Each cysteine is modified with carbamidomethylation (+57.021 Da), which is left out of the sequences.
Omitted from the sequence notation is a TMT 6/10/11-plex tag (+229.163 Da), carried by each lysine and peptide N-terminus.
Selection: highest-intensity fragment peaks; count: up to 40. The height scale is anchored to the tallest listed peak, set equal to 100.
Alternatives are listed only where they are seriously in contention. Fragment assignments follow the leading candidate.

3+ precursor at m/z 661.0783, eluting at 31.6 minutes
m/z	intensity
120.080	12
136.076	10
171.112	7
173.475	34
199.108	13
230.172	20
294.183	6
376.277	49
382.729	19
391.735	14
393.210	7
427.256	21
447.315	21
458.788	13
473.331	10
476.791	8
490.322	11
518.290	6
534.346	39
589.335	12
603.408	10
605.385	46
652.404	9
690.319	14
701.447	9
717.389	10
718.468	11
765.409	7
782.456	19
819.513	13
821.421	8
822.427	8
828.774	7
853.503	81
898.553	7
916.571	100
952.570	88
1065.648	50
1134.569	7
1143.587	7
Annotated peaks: 376.277: y1+ +K, 447.315: y2+ +A, 534.346: y3+ +S, 605.385: y4+ +A, 718.468: y5+ +I, 819.513: y6+ +T, 916.571: y7+ +P, 458.788: y7++, 782.456: b6+, 853.503: b7+ +A, 952.570: b8+ +V, 1065.648: b9+ +I, 701.447: y5-NH3+, 898.553: y7-H2O+, 171.112: int AV, 199.108: int PT, 230.172: cleaved tag
Sequences that fit: {"PLPSSAAVIPTIASAK": "99%"}
Elemental formula: C85[13C]8H159N19[15N]2O25
Error: +5.3 ppm
Share of listed intensity explained: 69%
Cleavages seen: 10 of 15
Precursor neutral mass: 1980.213 Da

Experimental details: The analysed material came from Chlamydomonas reinhardtii. Sample details: material: extracellular vesicles from culture medium. Enzyme: trypsin. MS/MS on Orbitrap Fusion, fragmentation by HCD.